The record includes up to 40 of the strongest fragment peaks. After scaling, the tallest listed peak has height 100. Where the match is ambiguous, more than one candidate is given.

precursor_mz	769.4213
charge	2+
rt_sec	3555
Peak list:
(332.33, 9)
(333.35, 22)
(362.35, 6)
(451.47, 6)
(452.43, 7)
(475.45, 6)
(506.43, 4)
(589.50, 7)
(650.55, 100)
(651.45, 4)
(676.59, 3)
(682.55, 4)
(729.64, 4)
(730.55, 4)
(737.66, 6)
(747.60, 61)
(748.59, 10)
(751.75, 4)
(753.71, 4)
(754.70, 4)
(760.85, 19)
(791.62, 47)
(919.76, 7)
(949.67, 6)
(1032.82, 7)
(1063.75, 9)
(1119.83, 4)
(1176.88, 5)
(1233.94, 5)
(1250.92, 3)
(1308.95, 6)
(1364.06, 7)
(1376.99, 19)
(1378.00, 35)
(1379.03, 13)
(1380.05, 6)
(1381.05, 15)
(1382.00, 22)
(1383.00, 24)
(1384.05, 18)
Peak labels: 747.60 y6, 791.62 b5, 760.85 precursor-H2O 2+, 748.59 y6 isotope, 1063.75 y9, 1364.06 b10, 919.76 b6, 1032.82 b7, 589.50 b3, 362.35 b1, 949.67 y8, 1233.94 b9-NH3, 1176.88 y10, 506.43 y4, 729.64 y6-H2O, 1119.83 b8, 1250.92 b9, 676.59 b4
Peptide: (+304.21)-GLNSDQLSMLR (almost certain)
Modifications: a TMTpro tag on the N-terminus; Theoretical neutral mass: 1536.8255 Da; Error: +1.7 ppm; Matched intensity: 39%; Bonds covered: 10 of 10; Protein match: Signal transducer and activator of transcription 2 (STAT2, P52630); Species: Homo sapiens

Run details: The origin of the sample is Homo sapiens. Recorded for this sample: strain: Ramos; material: cells. Enzymatic digestion was performed using trypsin. Spectra were acquired by CID fragmentation. Fragment tolerance: 0.5 m/z.